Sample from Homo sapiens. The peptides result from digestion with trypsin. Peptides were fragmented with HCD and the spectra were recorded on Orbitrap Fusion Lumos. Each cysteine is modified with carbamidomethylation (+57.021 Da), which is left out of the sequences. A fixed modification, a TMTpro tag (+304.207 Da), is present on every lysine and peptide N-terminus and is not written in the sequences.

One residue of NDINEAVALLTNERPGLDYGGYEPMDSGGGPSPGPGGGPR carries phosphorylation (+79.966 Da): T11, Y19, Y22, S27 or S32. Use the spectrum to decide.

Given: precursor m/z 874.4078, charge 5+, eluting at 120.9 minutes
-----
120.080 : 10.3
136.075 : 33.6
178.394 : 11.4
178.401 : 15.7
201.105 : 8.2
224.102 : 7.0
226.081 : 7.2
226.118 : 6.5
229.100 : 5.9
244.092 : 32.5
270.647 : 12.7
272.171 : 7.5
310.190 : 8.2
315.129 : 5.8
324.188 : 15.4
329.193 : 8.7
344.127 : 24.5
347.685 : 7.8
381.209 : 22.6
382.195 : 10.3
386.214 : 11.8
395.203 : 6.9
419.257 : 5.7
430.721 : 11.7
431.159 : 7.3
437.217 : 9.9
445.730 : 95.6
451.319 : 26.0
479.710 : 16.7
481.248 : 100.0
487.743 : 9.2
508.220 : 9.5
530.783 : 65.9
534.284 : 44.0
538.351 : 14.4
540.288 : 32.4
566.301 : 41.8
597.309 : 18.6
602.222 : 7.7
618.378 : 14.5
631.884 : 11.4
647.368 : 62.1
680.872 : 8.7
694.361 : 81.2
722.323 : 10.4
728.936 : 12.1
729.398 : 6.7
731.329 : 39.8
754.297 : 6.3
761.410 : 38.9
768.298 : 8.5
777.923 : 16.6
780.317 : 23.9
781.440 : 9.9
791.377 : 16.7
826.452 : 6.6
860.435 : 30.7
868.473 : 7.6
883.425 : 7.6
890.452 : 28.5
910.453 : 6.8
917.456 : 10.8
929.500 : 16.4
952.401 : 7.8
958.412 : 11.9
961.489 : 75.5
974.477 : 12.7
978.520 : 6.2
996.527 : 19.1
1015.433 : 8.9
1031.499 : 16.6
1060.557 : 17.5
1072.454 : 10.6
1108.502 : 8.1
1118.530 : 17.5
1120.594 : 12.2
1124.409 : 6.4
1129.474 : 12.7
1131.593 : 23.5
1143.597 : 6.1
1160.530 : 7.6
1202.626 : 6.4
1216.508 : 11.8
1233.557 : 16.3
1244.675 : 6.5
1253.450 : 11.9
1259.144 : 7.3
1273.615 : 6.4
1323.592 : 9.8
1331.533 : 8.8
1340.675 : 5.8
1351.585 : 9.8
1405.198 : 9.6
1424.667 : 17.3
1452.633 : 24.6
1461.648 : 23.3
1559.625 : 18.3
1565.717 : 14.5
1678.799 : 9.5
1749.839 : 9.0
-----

The location is S32: NDINEAVALLTNERPGLDYGGYEPMDSGGGPS[+79.9663]PGPGGGPR. Localization to S32 is in line with y10++ at 479.710, y10 at 958.412 and y13 at 1129.474; localization to S27 is not. The ions y10++ at 479.710, y17++ at 780.317 and y17 at 1559.625 fit S32 and not Y22. When tested against y10++ at 479.710, y17++ at 780.317 and y17 at 1559.625, the placement at S32 holds and the placement at Y19 does not.

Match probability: 99%
Peak assignments: {"136.075": "imm. Y", "201.105": "PM-CO internal", "226.081": "NE-H2O internal", "229.100": "PM internal", "244.092": "NE internal", "270.647": "y6++", "272.171": "y2", "315.129": "NEA internal", "329.193": "y3", "344.127": "PMD internal", "347.685": "y8++", "382.195": "y9-H3PO4++", "386.214": "y4", "419.257": "b1", "430.721": "y10-H3PO4++", "431.159": "PMDS internal", "479.710": "y10++", "487.743": "y12-H3PO4++", "508.220": "y11++", "534.284": "b2", "540.288": "y6", "597.309": "y7", "647.368": "b3", "694.361": "y8", "731.329": "y17-H3PO4++", "761.410": "b4", "780.317": "y17++", "860.435": "y10-H3PO4", "890.452": "b5", "917.456": "y11-H3PO4", "929.500": "b14++", "958.412": "y10", "961.489": "b6", "974.477": "y12-H3PO4", "1015.433": "y11", "1031.499": "y13-H3PO4", "1060.557": "b7", "1072.454": "y12", "1118.530": "y14-H3PO4", "1120.594": "b18++", "1129.474": "y13", "1131.593": "b8", "1216.508": "y14", "1233.557": "y15-H3PO4", "1244.675": "b9", "1259.144": "b21++", "1331.533": "y15", "1340.675": "b22++", "1405.198": "b23++", "1461.648": "y17-H3PO4", "1559.625": "y17"}